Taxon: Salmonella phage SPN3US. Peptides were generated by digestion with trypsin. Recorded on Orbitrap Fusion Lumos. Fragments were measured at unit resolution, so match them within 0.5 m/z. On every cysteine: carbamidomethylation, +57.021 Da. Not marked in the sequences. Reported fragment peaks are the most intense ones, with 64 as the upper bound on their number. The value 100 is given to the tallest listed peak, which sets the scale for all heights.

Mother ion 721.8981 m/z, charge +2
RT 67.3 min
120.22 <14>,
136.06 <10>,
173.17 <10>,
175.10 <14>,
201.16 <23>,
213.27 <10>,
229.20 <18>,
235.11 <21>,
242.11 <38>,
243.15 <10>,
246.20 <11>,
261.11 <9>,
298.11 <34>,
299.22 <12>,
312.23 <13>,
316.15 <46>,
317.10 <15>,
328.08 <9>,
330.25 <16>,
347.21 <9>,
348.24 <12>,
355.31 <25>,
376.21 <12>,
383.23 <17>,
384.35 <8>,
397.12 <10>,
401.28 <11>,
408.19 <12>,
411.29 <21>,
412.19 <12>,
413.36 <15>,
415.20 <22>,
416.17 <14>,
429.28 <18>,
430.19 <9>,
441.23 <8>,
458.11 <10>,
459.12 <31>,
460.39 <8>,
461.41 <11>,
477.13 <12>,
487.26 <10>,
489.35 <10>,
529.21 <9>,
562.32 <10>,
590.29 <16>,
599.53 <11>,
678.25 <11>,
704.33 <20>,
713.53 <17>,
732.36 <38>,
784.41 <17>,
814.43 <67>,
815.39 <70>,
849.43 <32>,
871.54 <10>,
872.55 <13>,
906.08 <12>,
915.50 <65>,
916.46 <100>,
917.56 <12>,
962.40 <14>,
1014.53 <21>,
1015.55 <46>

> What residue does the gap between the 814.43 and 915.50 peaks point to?
Subtraction gives 101.07, which matches the residue mass of threonine (T) (101.05).

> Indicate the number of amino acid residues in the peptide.
13 residues long.

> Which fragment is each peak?
| m/z | ion |
|---|---|
| 175.10 | y1 |
| 487.26 | y4 |
| 814.43 | y7 |
| 915.50 | y8 |
| 1014.53 | y9 |
| 229.20 | b2 |
| 316.15 | b3 |
| 429.28 | b4 |
| 298.11 | b3-H2O |
| 411.29 | b4-H2O |
| 201.16 | a2 |
| 401.28 | a4 |

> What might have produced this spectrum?
IDSLVTPTELAQR (99%)

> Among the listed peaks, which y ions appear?
y1, y4, y7, y8 and y9.

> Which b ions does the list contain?
b2, b3 and b4.